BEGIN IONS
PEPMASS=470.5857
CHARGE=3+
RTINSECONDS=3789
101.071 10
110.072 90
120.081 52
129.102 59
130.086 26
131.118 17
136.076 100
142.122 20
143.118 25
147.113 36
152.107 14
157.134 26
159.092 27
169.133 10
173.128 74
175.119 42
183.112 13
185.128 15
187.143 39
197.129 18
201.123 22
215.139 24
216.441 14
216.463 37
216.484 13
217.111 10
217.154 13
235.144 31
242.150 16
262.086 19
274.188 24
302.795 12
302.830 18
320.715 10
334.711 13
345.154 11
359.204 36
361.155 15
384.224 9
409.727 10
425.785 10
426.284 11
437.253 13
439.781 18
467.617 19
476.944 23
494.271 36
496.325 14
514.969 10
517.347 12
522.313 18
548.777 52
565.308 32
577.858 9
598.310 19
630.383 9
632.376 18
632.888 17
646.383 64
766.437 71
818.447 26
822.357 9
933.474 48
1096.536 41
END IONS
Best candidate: LTVYDWDRLTK
Probability: 0.99
Calculated mass: 1408.7351 Da
Explained intensity: 33%
Cleavages seen: 7 of 10
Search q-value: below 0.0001
From protein: Myoferlin (Myof, Q69ZN7)
Position in protein: 440-450
Species: Mus musculus
Residues the ladder does not order: L1-T2, R8-T10
Annotated peaks: 147.11 -> y1, 517.35 -> y4, 632.38 -> y5, 818.45 -> y6, 409.73 -> y6^2, 933.47 -> y7, 1096.54 -> y8, 548.78 -> y8^2, 598.31 -> y9^2, 215.14 -> b2, 129.10 -> y1-18, 130.09 -> y1-17, 197.13 -> b2-18, 187.14 -> a2, 136.08 -> immonium Y, 159.09 -> immonium W

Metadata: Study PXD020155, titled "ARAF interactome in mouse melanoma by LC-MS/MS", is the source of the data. The sample was prepared from Mus musculus. Protease: trypsin. Instrument and fragmentation method: Q Exactive HF-X, HCD.